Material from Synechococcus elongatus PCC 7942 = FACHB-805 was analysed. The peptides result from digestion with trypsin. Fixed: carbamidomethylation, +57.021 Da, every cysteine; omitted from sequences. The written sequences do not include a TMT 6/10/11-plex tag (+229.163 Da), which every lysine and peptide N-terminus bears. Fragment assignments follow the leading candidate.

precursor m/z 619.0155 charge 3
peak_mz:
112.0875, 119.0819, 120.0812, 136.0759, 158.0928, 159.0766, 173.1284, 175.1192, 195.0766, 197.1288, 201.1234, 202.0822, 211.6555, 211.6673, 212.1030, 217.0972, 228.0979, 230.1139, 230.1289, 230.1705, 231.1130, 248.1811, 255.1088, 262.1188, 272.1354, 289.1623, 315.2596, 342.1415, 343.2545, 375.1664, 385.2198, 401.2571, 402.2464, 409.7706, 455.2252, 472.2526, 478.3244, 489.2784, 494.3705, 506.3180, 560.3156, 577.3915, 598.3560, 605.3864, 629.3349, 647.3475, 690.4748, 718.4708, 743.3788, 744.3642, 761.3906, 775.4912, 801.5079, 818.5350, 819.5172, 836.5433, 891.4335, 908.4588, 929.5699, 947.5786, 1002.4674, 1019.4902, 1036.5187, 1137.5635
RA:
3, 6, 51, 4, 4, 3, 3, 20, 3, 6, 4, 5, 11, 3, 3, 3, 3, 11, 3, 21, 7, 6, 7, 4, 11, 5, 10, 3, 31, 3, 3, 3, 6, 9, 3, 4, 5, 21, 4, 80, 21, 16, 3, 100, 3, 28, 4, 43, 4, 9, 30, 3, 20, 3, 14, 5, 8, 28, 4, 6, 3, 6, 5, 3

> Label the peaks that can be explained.
imm R-NH3 (112.0875), imm F (120.0812), imm Y (136.0759), y1-NH3 (158.0928), internal SA (159.0766), internal SL-CO (173.1284), y1 (175.1192), internal SL (201.1234), internal NS (202.0822), internal TQ-H2O (212.1030), internal TQ (230.1139), intact tag (230.1705), internal FN (262.1188), y2-NH3 (272.1354), y2 (289.1623), a1 (315.2596), b1 (343.2545), y3-NH3 (385.2198), y3 (402.2464), y4-NH3 (472.2526), a2 (478.3244), y4 (489.2784), b2 (506.3180), y5 (560.3156), a3 (577.3915), b3 (605.3864), y6-H2O (629.3349), y6 (647.3475), a4 (690.4748), b4 (718.4708), y7-H2O (743.3788), y7-NH3 (744.3642), y7 (761.3906), b5-H2O (801.5079), b5 (819.5172), y8-NH3 (891.4335), y8 (908.4588), b6-H2O (929.5699), b6 (947.5786), y9-NH3 (1019.4902), y9 (1036.5187), y10 (1137.5635)

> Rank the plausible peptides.
IYVLTQFNSASLNR, very high

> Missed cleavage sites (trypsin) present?
Zero.

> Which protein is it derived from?
Glucose-1-phosphate adenylyltransferase (glgC, Q31QN4), residues 53 to 66.

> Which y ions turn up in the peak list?
y1, y2, y3, y4, y5, y6, y7, y8, y9 and y10.

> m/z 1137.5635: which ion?
Ion y10 is the peak at m/z 1137.5635: the last 10 residues (TQFNSASLNR), charge 1+.